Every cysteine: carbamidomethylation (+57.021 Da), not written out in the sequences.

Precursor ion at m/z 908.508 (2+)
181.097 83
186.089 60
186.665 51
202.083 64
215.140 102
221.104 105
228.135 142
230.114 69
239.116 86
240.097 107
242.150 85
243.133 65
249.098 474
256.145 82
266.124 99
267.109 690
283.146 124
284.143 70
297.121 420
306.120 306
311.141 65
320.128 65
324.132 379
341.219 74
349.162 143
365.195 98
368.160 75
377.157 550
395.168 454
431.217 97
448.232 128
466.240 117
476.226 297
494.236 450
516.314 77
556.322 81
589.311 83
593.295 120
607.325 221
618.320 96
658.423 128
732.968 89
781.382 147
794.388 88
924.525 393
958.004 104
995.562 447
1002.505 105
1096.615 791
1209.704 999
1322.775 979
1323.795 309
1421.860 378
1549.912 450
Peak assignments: int. LT (215.14) | int. GAV (228.14) | a2+ (239.12) | b2-H2O+ (249.10) | int. HGA (266.12) | b2+ (267.11) | b3-H2O+ (306.12) | b3+ (324.13) | int. GAVI (341.22) | int. HGAV (365.20) | b4-H2O+ (377.16) | b4+ (395.17) | a5+ (466.24) | b5-H2O+ (476.23) | b5+ (494.24) | b6-H2O+ (589.31) | b6+ (607.33) | y6+ (658.42) | y8+ (924.53) | y9+ (995.56) | y10+ (1096.62) | y11+ (1209.70) | y12+ (1322.78) | y13+ (1421.86) | y15+ (1549.91)
Candidate peptides:
#1 EHGAVILTAHEVTGLIR [0.99]
Modifications: none; Calculated monoisotopic mass: 1815.0003 Da; Intensity explained: 74%; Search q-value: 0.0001; Measured neutral mass: 1815.001 Da; Order not shown by the fragments: E1-H2, H10-E11, V12-R17

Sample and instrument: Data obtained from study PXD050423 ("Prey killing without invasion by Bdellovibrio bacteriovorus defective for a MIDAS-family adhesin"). Proteomics of empty E. coli prey bdelloplasts left after predation by a Bdellovibrio bacteriovorus mutant lacking the MIDAS adhesin gene bd0875. The aim was to show that predator proteins secreted during failed invasion remain in the dead prey. A single enriched sample was analysed. Protease used: trypsin. Instrument = Q Exactive; fragmentation = HCD.